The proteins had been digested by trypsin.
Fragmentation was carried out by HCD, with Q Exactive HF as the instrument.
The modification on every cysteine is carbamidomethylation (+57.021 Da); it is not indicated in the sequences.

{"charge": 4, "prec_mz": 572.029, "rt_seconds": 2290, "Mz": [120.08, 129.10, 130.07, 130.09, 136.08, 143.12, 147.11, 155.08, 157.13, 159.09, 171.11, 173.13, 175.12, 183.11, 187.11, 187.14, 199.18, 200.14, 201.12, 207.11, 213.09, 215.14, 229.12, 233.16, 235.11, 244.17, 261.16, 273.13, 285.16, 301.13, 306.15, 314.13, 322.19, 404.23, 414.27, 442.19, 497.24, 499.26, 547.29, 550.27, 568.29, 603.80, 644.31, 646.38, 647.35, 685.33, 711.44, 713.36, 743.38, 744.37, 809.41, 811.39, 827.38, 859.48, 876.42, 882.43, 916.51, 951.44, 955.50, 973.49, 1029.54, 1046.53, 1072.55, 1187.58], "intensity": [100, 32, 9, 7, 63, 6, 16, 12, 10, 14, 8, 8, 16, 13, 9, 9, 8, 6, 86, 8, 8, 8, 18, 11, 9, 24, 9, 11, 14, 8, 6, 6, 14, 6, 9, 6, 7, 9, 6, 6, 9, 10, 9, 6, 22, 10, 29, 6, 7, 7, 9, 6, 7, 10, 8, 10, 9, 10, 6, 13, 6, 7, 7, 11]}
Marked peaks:
120.08 → imm F
129.10 → y1-H2O
130.09 → y1-NH3
136.08 → imm Y
143.12 → internal LG-CO
147.11 → y1
171.11 → internal LG
201.12 → a2
207.11 → internal YA-CO
213.09 → internal PD
229.12 → b2
235.11 → internal YA
244.17 → y2
285.16 → internal LGN
306.15 → internal YAA
314.13 → internal PDT
442.19 → internal PDTQ
568.29 → y10^2
603.80 → y11^2
685.33 → y12^2
951.44 → y8
Peptide candidates: {"EVFPDTQVYAALGNHDFHPK": "fairly confident"}
Elemental formula: C105H149N27O31 | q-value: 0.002 | Residues the ladder does not order: E1-V2, F3-V8, A11-L12, G13-H18